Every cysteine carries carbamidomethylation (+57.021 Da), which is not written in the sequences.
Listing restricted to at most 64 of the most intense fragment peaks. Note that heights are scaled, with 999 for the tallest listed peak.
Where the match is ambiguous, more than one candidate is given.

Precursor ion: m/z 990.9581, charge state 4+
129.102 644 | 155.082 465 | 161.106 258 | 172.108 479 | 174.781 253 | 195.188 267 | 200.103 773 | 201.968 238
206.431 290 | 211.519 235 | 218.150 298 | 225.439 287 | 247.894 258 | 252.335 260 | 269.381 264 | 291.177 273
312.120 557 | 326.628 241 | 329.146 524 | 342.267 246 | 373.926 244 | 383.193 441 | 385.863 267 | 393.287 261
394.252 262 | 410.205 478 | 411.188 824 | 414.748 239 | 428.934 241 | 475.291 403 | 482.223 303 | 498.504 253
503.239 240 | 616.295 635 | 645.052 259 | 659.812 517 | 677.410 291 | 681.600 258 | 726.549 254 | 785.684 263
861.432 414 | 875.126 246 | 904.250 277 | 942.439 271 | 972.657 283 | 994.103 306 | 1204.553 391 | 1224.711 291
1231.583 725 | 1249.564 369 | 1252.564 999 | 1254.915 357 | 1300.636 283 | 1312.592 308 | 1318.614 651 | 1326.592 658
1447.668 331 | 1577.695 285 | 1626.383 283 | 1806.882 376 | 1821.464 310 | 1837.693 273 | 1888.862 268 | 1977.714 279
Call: QAEVANQETKEDLPAENGETKTEESPASDEAGEKEAK selected as M+1 - fairly high
Mods: none | Calculated monoisotopic mass: 3958.8040 Da | Matched intensity: 45% | Protein's organism: Homo sapiens | Residues whose order the peaks leave open: Q1-A2, V4-L13, P14-E23, P26-D29, E30-E33, K34-E35, A36-K37
Interpreted peaks:
mz,ion
129.102,y1-H2O
172.108,a2
200.103,b2
218.150,y2
312.120,b3-NH3
329.146,b3
410.205,b4-H2O
411.188,b4-NH3
475.291,y4
482.223,b5-NH3
616.295,y12++
659.812,y13++
861.432,y8
1231.583,y12
1252.564,y24++
1312.592,b24-H2O++
1318.614,y13
1326.592,b12-NH3
1447.668,y14

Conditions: In terms of species, the sample is from Homo sapiens. Sample conditions: clinical group: histologically normal; time: fetal; material: heart; extract: basic reversed-phase peptide fractionation; method: basic reversed-phase fractionation, LTQ Orbitrap Elite; fraction: 17. Digestion protease: trypsin. The data were collected using HCD fragmentation.